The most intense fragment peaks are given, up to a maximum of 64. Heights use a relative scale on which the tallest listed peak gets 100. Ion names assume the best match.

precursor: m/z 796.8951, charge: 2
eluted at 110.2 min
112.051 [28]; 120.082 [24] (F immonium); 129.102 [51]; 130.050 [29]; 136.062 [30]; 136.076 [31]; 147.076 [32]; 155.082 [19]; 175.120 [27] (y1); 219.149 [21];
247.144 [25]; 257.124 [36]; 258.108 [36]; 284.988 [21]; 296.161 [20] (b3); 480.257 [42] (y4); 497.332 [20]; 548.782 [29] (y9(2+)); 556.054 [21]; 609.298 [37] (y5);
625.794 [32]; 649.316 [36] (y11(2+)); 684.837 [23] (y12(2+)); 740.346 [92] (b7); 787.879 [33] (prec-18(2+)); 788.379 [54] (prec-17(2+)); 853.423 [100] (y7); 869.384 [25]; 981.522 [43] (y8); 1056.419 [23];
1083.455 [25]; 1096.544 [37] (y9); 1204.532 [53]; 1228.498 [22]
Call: [Gln->pyro-Glu]-QIASNDKLMEFGTR, probability 0.90
Mods: cyclisation to pyroglutamate on the N-terminus | Calculated mass: 1591.7664 Da | Precursor error: +5.8 ppm | Cleavages seen: 8 of 13 | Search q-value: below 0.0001 | Order not shown by the fragments: Q1-I2, S4-N5, L8-M9, F11-T13

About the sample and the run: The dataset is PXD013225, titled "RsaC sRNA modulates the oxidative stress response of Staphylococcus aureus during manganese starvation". Organism(s): Staphylococcus aureus. Cytoplasmic protein extracts from cells grown 6 h, trypsin digestion, label-free spectral count nanoLC-MS/MS (TripleTOF 5600 or Q Exactive), in triplicate. Protein cleavage by trypsin.